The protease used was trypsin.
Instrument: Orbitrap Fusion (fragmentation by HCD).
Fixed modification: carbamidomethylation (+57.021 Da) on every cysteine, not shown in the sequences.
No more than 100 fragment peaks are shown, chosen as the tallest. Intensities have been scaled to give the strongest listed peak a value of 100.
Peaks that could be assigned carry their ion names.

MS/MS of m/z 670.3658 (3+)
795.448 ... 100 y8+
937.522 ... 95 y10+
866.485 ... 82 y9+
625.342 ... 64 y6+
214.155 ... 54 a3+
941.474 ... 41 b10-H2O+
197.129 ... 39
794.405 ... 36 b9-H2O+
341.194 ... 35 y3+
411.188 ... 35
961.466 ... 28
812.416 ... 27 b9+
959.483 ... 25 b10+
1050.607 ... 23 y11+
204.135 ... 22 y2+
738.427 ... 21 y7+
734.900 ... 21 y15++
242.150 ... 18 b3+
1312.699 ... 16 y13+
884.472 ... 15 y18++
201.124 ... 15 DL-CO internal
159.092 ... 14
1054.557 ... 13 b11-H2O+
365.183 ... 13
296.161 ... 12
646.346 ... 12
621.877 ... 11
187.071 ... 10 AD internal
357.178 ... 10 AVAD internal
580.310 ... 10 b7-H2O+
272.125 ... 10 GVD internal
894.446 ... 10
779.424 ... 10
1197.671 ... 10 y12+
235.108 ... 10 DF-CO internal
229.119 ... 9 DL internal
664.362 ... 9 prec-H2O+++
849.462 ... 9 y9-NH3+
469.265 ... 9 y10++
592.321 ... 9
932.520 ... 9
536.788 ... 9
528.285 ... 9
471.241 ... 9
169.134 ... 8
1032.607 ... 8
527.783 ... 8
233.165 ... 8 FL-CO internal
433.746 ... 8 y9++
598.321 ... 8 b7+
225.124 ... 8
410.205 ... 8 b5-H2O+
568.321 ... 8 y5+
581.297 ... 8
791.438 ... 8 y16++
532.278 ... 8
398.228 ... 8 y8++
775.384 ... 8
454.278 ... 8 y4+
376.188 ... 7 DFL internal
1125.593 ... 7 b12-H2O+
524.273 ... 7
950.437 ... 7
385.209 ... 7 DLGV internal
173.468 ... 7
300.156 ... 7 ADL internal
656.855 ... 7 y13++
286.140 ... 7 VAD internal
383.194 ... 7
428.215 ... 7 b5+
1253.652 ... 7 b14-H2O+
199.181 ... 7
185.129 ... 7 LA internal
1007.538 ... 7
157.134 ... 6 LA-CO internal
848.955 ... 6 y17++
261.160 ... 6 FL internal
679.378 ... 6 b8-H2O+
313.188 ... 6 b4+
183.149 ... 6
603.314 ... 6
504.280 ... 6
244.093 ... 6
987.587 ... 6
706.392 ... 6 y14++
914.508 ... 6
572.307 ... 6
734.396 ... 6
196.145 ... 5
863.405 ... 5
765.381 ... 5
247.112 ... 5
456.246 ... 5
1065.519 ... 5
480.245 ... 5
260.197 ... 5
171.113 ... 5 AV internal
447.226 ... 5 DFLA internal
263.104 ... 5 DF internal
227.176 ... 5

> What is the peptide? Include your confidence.
1) AAVADLGVDFLAAGIGNIHGK: 0.99

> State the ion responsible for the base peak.
m/z 795.448 is assigned as y8+, that is, the last 8 residues (GIGNIHGK), charge 1+.

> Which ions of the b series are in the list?
b3, b4, b5, b7, b9 and b10.

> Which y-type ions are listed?
y2, y3, y4, y5, y6, y7, y8, y9, y10, y11, y12, y13, y14, y15, y16, y17 and y18.

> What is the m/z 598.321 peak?
The peak at m/z 598.321 is the ion b7+, which here means the first 7 residues (AAVADLG), charge 1+.